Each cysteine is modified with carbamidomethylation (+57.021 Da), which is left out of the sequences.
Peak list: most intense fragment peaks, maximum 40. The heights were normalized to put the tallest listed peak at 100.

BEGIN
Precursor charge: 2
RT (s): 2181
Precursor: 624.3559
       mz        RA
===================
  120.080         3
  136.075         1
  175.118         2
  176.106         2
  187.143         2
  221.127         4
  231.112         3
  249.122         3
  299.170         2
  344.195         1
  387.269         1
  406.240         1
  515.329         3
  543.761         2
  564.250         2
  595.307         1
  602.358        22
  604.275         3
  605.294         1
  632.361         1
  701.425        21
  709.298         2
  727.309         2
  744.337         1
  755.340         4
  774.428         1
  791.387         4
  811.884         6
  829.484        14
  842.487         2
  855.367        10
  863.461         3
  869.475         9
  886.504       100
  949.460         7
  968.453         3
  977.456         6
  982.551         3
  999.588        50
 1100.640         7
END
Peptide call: FTIGQVSQIVR
Chance of being right: 0.99
Mods: none; Molecular formula: C56H94N16O16; Explained intensity: 78%; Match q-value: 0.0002; Neutral mass: 1246.697 Da; Order not fixed by the main ion series: I9-V10
Annotation:
y1 +R 175.118
y3 +IV 387.269
y4 +Q 515.329
y5 +S 602.358
y6 +V 701.425
y7 +Q 829.484
y8 +G 886.504
y9 +I 999.588
y10 +T 1100.640
b2 +FT 249.122
y7-H2O²⁺ 406.240
y8-NH3 869.475
b2-H2O 231.112
b3-H2O 344.195
a2 221.127
int IGQ 299.170
immonium F 120.080

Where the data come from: This one is from Polytomella sp. SAG 198.80. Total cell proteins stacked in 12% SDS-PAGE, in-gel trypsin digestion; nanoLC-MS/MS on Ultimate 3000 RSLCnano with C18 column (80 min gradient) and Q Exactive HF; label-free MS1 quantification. Experimental condition: strain: SAG 198.80; material: cells; medium: HAP medium with acetate (1 gC/L); time: exponential growth phase. The protease here was trypsin. Spectrometer: Q Exactive HF.